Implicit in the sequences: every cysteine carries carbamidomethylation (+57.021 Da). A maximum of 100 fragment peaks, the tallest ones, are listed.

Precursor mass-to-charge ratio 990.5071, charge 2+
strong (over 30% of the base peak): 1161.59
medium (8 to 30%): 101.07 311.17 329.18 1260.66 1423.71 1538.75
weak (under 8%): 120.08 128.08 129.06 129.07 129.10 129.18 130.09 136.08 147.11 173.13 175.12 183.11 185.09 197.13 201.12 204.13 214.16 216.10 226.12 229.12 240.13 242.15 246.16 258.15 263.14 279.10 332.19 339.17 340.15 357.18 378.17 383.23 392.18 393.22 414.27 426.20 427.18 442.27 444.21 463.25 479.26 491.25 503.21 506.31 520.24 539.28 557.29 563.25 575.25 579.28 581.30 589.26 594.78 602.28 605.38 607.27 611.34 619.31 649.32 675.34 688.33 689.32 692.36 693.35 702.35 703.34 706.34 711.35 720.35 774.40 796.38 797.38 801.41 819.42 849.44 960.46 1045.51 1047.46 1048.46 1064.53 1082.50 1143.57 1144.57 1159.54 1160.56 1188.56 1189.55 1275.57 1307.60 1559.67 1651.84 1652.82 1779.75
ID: LSQIDYVPSQEDVLFAR
Match probability: 99%
Molecular formula: C89H138N22O29
Monoisotopic mass: 1979.0000 Da
Mass error: -0.2 ppm
Intensity explained: 72%
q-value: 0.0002
Source protein: Guanine nucleotide-binding protein alpha subunit (MARPO_0023s0017, A0A2R6XC39)
Position in protein: 174-190
Organism: Marchantia polymorpha
Stretches of unproven order: L1-S2, S9-Q10, E11-D12
Matched peaks:
101.07 Q immonium
120.08 F immonium
136.08 Y immonium
173.13 a2
175.12 y1
183.11 b2-H2O
185.09 internal-PS
197.13 internal-VP
201.12 b2
214.16 internal-QI-CO
216.10 internal-SQ
229.12 internal-ID
242.15 internal-QI
246.16 y2
263.14 internal-YV
279.10 internal-DY
311.17 b3-H2O
329.18 b3
357.18 internal-QID
378.17 internal-DYV
392.18 internal-IDY
393.22 y3
414.27 a4
442.27 b4
444.21 internal-SQID
491.25 internal-IDYV
506.31 y4
520.24 internal-QIDY
539.28 b5-H2O
557.29 b5
581.30 y10^2+
605.38 y5
692.36 a6
702.35 b6-H2O
720.35 b6
801.41 b7-H2O
819.42 b7
849.44 y7
1064.53 y9
1143.57 y10-H2O
1144.57 y10-NH3
1161.59 y10
1260.66 y11
1423.71 y12
1538.75 y13
1651.84 y14
Likely co-fragmented peptide: TVGGGDDAFNTFFSETGAGK/2 at m/z 989.45, with y1 147.11, y2 204.13, b3 258.15, y4 332.19, y7 649.32, y8 796.38

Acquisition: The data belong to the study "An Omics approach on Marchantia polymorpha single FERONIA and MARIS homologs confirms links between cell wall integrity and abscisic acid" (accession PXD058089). This sample is of Marchantia polymorpha origin. Sample conditions: run type: fraction series; material: thallus with rhizoids; pooled conditions: Tak-1, Tak-2, Mpfer-1, Mpmri-1; extract: strong cation exchange fractionation; fraction: SCX fraction 5. Enzyme used for proteolysis: trypsin. Measured on Q Exactive Plus (HCD).